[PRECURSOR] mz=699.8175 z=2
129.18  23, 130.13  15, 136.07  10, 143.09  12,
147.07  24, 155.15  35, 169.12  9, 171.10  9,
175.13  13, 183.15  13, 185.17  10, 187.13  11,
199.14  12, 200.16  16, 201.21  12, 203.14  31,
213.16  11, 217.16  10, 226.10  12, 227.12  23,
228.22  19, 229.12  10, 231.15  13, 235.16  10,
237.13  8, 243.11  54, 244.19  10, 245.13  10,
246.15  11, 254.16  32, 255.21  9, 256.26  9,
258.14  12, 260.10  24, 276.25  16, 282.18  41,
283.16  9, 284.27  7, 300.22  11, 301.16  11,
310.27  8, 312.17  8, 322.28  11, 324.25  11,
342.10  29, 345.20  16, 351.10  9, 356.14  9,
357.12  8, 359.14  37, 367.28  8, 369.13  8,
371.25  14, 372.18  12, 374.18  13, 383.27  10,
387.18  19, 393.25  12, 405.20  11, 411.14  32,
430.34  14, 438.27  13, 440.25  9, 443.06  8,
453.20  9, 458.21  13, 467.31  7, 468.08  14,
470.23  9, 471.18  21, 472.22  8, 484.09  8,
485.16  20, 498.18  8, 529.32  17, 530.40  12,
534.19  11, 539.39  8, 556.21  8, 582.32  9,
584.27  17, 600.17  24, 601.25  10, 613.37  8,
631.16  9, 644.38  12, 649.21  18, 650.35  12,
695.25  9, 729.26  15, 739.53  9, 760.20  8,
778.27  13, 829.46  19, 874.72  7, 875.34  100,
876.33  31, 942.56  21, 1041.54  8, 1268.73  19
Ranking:
  (-h2o)-EGLELPEDEEEK, 0.99
Modifications: dehydration on the N-terminus; Calculated monoisotopic mass: 1397.6198 Da; Share of listed intensity explained: 26%; Residues whose order the peaks leave open: none
Interpreted peaks: 147.07 y1; 276.25 y2; 405.20 y3; 534.19 y4; 649.21 y5; 778.27 y6; 875.34 y7; 438.27 y7++; 644.38 y11++; 169.12 b2; 282.18 b3; 411.14 b4; 258.14 y2-H2O; 387.18 y3-H2O; 254.16 a3; 876.33 y7 M+1

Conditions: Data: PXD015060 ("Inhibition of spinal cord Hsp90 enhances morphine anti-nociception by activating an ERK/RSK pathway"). This one is from Mus musculus. Instrument of acquisition: Orbitrap Fusion Lumos. Expect fragment mass errors of up to 0.5 m/z.